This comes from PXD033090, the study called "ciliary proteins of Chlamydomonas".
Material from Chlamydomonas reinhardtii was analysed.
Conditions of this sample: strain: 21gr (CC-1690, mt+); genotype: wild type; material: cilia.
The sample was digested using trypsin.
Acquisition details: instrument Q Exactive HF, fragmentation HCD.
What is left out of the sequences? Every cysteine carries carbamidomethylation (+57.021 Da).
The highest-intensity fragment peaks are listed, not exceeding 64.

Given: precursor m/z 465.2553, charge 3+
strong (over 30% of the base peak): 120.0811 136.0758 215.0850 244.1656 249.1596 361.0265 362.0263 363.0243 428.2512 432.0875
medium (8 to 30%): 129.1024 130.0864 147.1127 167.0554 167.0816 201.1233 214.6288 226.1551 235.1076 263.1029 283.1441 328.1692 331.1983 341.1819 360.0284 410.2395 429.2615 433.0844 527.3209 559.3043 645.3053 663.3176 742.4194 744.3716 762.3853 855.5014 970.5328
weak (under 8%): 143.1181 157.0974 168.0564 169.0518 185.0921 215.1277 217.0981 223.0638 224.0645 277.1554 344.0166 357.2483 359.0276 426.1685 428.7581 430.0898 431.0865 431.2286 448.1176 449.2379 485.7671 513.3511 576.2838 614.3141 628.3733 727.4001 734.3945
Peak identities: y1 +K at 147.1127; y3 +PL at 357.2483; y4 +R at 513.3511; y5 +D at 628.3733; y6 +N at 742.4194; y7 +L at 855.5014; y7 2+ at 428.2512; y8 +D at 970.5328; y8 2+ at 485.7671; y9 2+ +F at 559.3043; b2 +LY at 277.1554; y1-H2O at 129.1024; y1-NH3 at 130.0864; a2 at 249.1596; YFD internal at 426.1685; imm F at 120.0811; imm Y at 136.0758
Best hit: LYFDLNDRPLK
Certainty: confident, 98%
Modified residues: none
Error: +2.8 ppm
Intensity explained: 34%
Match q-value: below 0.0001
Source protein: Dynein 14 kDa light chain, flagellar outer arm (Q39591)
Residues: 47-57
Residues whose order the peaks leave open: L1-Y2, P9-L10